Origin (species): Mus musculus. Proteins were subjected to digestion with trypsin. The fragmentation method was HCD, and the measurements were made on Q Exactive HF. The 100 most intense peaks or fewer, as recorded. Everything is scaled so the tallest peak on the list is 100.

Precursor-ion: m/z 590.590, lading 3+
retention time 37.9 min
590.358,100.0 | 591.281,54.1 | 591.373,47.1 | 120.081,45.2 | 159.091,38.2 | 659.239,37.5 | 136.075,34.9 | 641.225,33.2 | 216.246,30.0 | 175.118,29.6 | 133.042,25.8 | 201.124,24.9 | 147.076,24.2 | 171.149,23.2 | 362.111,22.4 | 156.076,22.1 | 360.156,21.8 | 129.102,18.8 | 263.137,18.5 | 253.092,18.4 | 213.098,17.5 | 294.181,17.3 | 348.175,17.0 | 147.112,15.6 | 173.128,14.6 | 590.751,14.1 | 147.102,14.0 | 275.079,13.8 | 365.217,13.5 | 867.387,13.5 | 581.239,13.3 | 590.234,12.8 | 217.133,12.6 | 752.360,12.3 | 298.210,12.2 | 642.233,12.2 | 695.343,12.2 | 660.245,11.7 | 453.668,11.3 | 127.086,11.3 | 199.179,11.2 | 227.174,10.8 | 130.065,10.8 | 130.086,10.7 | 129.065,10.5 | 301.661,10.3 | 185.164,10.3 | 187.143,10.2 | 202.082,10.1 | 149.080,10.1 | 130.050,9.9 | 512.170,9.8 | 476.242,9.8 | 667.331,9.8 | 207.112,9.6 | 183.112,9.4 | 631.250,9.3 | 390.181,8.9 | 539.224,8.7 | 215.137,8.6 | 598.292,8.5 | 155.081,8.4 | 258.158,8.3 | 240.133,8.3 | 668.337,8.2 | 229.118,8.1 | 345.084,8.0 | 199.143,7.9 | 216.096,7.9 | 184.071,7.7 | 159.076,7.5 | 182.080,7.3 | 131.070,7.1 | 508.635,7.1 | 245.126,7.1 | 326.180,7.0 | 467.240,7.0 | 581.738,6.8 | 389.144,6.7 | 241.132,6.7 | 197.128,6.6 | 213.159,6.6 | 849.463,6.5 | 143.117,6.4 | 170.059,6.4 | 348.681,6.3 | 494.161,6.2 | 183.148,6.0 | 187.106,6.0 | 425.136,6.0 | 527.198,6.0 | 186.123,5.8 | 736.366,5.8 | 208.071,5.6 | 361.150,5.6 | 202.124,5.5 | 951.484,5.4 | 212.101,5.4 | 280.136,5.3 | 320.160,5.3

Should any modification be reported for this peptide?
Modifications to report: none.

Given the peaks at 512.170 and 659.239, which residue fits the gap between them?
Gap 147.069: phenylalanine (F), residue mass 147.068.

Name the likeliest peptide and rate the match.
DHGDSFPFDGPGNTLGH (99%)

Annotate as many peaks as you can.
mz,ion
120.081,immonium F
156.076,y1
212.101,int. GPG
213.098,y2
253.092,b2
326.180,y3
348.175,y7(2+)
360.156,int. PFD
425.136,b4
494.161,b5-18
512.170,b5
598.292,y6
641.225,b6-18
642.233,b6-18+i
659.239,b6
660.245,b6+i
695.343,y7
752.360,y8
867.387,y9

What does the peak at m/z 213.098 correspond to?
The signal at m/z 213.098 corresponds to y2, namely the last 2 residues (GH), charge 1+.

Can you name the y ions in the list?
y1, y2, y3, y6, y7, y8 and y9.

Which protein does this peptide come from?
Matrilysin (Mmp7, Q10738), residues 162 to 178.